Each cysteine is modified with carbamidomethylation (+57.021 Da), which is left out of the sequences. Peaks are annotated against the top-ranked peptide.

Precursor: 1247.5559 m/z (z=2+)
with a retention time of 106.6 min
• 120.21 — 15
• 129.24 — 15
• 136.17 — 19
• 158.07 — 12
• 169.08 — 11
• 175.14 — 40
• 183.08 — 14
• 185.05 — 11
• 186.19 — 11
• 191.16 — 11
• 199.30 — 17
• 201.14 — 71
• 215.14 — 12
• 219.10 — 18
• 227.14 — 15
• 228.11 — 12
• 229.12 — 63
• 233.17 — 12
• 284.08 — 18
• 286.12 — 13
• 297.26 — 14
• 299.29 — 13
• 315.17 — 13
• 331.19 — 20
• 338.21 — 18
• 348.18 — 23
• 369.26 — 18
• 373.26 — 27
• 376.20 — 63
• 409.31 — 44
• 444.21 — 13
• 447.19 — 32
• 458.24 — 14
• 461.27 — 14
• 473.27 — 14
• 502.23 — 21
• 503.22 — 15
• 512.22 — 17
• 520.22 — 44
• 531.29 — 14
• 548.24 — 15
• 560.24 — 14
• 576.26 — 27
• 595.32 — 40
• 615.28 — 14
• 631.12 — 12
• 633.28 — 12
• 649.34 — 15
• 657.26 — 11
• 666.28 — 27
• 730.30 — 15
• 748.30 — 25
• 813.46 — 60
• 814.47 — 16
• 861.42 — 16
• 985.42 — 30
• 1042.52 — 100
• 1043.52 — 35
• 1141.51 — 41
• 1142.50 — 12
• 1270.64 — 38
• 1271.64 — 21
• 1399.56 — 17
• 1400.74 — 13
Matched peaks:
* 175.14 = y1
* 338.21 = y2
* 409.31 = y3
* 595.32 = y5
* 666.28 = y6
* 813.46 = y7
* 985.42 = y9
* 1042.52 = y10
* 1141.51 = y11
* 1270.64 = y12
* 1399.56 = y13
* 229.12 = b2
* 376.20 = b3
* 447.19 = b4
* 576.26 = b5
* 633.28 = b6
* 748.30 = b7
* 861.42 = b8
* 158.07 = y1-NH3
* 520.22 = y4-H2O
* 649.34 = y6-NH3
* 615.28 = b6-H2O
* 730.30 = b7-H2O
* 201.14 = a2
* 348.18 = a3
* 548.24 = a5
* 120.21 = F immonium
* 136.17 = Y immonium
* 814.47 = y7 isotope
* 1043.52 = y10 isotope
* 1142.50 = y11 isotope
* 1271.64 = y12 isotope
* 1400.74 = y13 isotope
Proposed peptide: DLFAEGDLYAEEVGGDFAGEAYR [0.99]
Modified residues: none
Molecular formula: C111H156N26O40
Backbone bonds with an ion: 18 of 22
Source protein: Maltokinase (mak, A0R6D9)
Protein positions: 213-235
Species: Mycolicibacterium smegmatis
Measured neutral mass: 2493.097 Da

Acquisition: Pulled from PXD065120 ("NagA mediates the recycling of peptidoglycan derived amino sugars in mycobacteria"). The biological material was derived from Mycolicibacterium smegmatis. Sample details: material: whole cells; medium: Middlebrook 7H9; time: mid-exponential phase (OD600 0.8); genotype: wild type. Proteolytic enzyme: trypsin. Acquisition instrument: Orbitrap Fusion. Fragments were measured at unit resolution, so match them within 0.5 m/z.